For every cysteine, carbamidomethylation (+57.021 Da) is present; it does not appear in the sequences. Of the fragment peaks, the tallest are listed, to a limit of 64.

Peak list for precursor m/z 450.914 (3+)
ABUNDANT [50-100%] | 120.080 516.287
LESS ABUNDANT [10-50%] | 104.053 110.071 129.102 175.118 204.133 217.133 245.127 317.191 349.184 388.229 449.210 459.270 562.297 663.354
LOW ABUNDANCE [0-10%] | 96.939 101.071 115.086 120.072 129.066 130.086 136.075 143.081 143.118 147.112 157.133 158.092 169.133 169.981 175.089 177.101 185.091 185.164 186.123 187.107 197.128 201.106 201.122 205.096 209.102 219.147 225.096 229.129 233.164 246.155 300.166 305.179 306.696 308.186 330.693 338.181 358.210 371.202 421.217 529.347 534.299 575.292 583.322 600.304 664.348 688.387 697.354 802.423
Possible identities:
* MAKPFIFGAAAAR [0.99]
Mods: none; Elemental formula: C63H99N17O14S; Calculated mass: 1349.7278 Da; Bond coverage: 8 of 12; Organism: Nitrospira moscoviensis; Precursor neutral mass: 1349.720 Da; Order not fixed by the main ion series: M1-F5
Matched peaks:
101.07	internal GA-CO
104.05	immonium M
115.09	internal AA-CO
120.08	immonium F
129.07	internal GA
143.08	internal AA
158.09	y1-NH3
175.09	a2
175.12	y1
177.10	internal FG-CO
205.10	internal FG
217.13	internal PF-CO
229.13	y2-NH3
245.13	internal PF
246.16	y2
300.17	y3-NH3
317.19	y3
358.21	internal PFI
371.20	y4-NH3
388.23	y4
459.27	y5
516.29	y6
562.30	internal PFIFG
575.29	b5
663.35	y7
688.39	b6

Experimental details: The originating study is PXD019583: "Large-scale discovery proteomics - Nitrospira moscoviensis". Sample: Nitrospira moscoviensis. The sample: run type: fraction series; strain: M-1; genome: NZ_CP011801.1; material: cells; medium: NOB mineral salts medium with nitrite; setting: membrane bioreactor, steady state; extract: soluble protein fraction, high pH reversed-phase fractionated; fraction: high pH fraction 8. Digested with trypsin. The mass spectrometer used for acquisition was Q Exactive.